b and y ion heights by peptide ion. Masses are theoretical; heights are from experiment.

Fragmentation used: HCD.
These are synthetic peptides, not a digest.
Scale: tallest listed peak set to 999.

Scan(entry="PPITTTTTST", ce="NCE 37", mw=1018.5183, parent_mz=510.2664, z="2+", moz=[120.066,195.113,207.098,308.197,409.245,510.292,611.340,712.388,813.435], y=[999,125,486,517,402,394,288,214,59], ion=["y1","b2","y2","b3","b4","b5","b6","b7","b8"])

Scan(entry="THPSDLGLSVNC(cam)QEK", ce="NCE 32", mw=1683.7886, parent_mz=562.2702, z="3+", moz=[147.113,239.114,276.155,326.158,336.167,339.647,354.669,389.182,404.214,411.211,423.199,432.698,454.727,489.240,538.226,564.245,651.310,678.288,708.331,723.848,777.356,821.415,864.388,908.447,977.472,1007.516,1034.494,1262.604], y=[115,402,67,34,12,40,61,49,80,36,20,25,39,18,197,262,145,999,958,16,406,210,663,119,43,14,42,9], ion=["y1","b2","y2","b6^2+","b3","y5^2+","b7^2+","y6^2+","y3","b8^2+","b4","y7^2+","b9^2+","y8^2+","b5","y4","b6","y5","b7","y13^2+","y6","b8","y7","b9","y8","b10","y9","y11"])

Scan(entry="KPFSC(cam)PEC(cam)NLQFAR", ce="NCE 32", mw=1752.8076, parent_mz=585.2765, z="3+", moz=[175.119,226.155,246.156,310.647,317.687,359.173,373.223,393.224,423.694,454.724,460.255,503.710,521.283,560.731,567.772,620.286,634.367,717.339,748.410,846.381,908.441,1006.412,1037.483,1120.455,1134.536,1233.539], y=[266,122,147,33,23,12,119,666,56,24,101,39,999,42,64,854,405,31,441,287,447,69,42,154,33,23], ion=["y1","b2","y2","b5^2+","y5^2+","b6^2+","b3","y3","b7^2+","y7^2+","b4","b8^2+","y4","b9^2+","y9^2+","b5","y5","b6","y6","b7","y7","b8","y8","b9","y9","b10"])

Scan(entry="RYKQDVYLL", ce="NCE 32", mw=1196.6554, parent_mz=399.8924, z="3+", moz=[132.102,245.186,320.172,346.180,395.714,448.267,576.325,691.352,790.421,953.484], y=[999,84,154,394,129,142,170,765,163,95], ion=["y1","y2","b2","b5^2+","b6^2+","b3","b4","b5","b6","b7"])

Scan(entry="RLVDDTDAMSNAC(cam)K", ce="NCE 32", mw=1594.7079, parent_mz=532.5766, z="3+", moz=[147.113,270.192,300.161,307.143,350.685,355.652,369.261,378.181,408.198,443.717,484.288,492.223,579.255,599.315,645.293,700.362,710.296,781.333,815.389,886.427,896.360,1017.467], y=[127,68,11,279,49,48,191,177,37,16,236,207,985,536,17,164,460,202,999,534,105,50], ion=["y1","b2","b5^2+","y2","b6^2+","y6^2+","b3","y3","b7^2+","b8^2+","b4","y4","y5","b5","b12^2+","b6","y6","y7","b7","b8","y8","b9"])

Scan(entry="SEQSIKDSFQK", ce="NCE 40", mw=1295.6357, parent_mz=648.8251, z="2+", moz=[147.113,217.082,275.171,345.140,422.240,432.173,476.759,509.272,540.788,605.309,624.299,752.394,788.378,865.478,875.411,952.510,1080.568], y=[903,999,252,403,198,400,77,480,114,124,580,731,204,251,208,500,101], ion=["y1","b2","y2","b3","y3","b4","y8^2+","y4","y9^2+","y10^2+","y5","y6","b7","y7","b8","y8","y9"])

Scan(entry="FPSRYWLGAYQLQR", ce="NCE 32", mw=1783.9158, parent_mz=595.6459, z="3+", moz=[175.119,245.128,303.178,326.166,354.195,389.714,416.262,419.206,474.767,475.748,488.262,504.259,539.777,544.320,621.309,651.325,685.338,707.383,727.389,770.905,778.421,819.431,835.442,837.404,948.526,950.488,1007.510,1078.547,1134.605,1241.610,1297.669,1369.669], y=[175,37,141,7,86,10,380,71,7,35,48,62,26,497,8,62,10,515,24,460,219,986,999,280,122,113,109,143,15,24,17,7], ion=["y1","b2","y2","b5^2+","y5^2+","y6^2+","y3","b6^2+","y8^2+","b7^2+","b4","b8^2+","b9^2+","y4","b10^2+","b5","b11^2+","y5","y11^2+","y12^2+","y6","y13^2+","y7","b6","y8","b7","b8","b9","y9","b10","y10","b11"])